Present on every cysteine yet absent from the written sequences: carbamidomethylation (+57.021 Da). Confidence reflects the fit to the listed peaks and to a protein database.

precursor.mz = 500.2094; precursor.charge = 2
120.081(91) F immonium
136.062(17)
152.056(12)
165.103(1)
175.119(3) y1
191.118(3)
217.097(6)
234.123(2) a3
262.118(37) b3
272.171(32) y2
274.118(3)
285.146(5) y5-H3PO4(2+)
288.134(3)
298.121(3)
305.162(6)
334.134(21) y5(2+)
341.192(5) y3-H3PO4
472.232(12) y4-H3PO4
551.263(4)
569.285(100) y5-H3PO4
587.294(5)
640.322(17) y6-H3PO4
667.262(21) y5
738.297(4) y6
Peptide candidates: {"GGFAPMS(+79.97)PR": "secure, 99%"}
Mods: phosphorylation on S7 | Molecular formula: C40H63N12O14PS | Mass error: -0.3 ppm | Share of listed intensity explained: 85% | Cleavages seen: 4 of 8 | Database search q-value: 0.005 | Peptide ends: one end was not made by the enzyme | Stretches of unproven order: G1-F3, P5-S7

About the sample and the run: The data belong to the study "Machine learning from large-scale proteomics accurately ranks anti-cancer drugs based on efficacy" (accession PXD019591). The sample comes from Homo sapiens. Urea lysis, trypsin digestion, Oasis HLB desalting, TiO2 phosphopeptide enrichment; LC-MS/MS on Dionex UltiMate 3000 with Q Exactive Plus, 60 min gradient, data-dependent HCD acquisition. Sample details: material: cancer cell line. Proteolysis: trypsin. Instrument: Q Exactive Plus.